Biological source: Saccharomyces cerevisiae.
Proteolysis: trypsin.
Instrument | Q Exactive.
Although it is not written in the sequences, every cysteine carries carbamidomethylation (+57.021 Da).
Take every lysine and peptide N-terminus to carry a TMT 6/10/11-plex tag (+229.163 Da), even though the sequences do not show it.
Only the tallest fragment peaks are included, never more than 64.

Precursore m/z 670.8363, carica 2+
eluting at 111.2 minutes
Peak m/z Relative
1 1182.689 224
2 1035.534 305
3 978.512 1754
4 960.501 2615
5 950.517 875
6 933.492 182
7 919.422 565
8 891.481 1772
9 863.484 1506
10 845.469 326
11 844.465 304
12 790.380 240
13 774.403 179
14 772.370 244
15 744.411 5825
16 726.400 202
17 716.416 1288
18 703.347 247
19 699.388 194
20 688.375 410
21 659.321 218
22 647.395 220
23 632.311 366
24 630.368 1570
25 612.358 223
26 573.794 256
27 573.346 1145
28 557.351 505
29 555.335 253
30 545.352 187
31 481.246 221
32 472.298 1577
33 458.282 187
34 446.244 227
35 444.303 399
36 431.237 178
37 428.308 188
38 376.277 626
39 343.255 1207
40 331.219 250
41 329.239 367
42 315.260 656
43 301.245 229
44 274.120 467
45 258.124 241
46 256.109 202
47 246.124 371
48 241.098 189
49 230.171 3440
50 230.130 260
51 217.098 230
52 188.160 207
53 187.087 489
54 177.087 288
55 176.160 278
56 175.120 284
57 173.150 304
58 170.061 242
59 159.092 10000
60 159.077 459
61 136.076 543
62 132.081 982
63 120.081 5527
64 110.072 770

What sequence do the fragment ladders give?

The neutral mass is 1339.658 Da for the 2+ precursor at m/z 670.8363.

b-ion series, N-terminus onward, starting at 1.007 (a proton):
b1 343.255: +342.248 = L/I with the terminal +229.16
b2 472.298: +129.043 = E
b3 573.346: +101.048 = T
b4 630.368: +57.022 = G
b5 744.411: +114.043 = N
b6 891.481: +147.070 = F
b7 978.512: +87.031 = S
From the end of the b ladder to the whole peptide (MH+, less water): 344.14 = a gap of unknown composition

These steps get as far as LETGNFS{344.14}, leaving the gaps open. L = Leu or Ile.

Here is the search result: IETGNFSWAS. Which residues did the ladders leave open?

WAS weighs 344.148, for the gap of 344.14.
Peptide mass: 1339.661 Da (calculated).

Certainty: high
Fragment annotation: 177.087 = y2 +AS | 343.255 = b1 +I | 472.298 = b2 +E | 573.346 = b3 +T | 630.368 = b4 +G | 744.411 = b5 +N | 891.481 = b6 +F | 978.512 = b7 +S | 159.077 = y2-H2O | 555.335 = b3-H2O | 612.358 = b4-H2O | 726.400 = b5-H2O | 960.501 = b7-H2O | 315.260 = a1 | 444.303 = a2 | 545.352 = a3 | 716.416 = a5 | 863.484 = a6 | 950.517 = a7 | 230.130 = WA-CO internal | 246.124 = SW-CO internal | 256.109 = SW-H2O internal | 258.124 = WA internal | 274.120 = SW internal | 120.081 = F immonium | 159.092 = W immonium | 230.171 = intact tag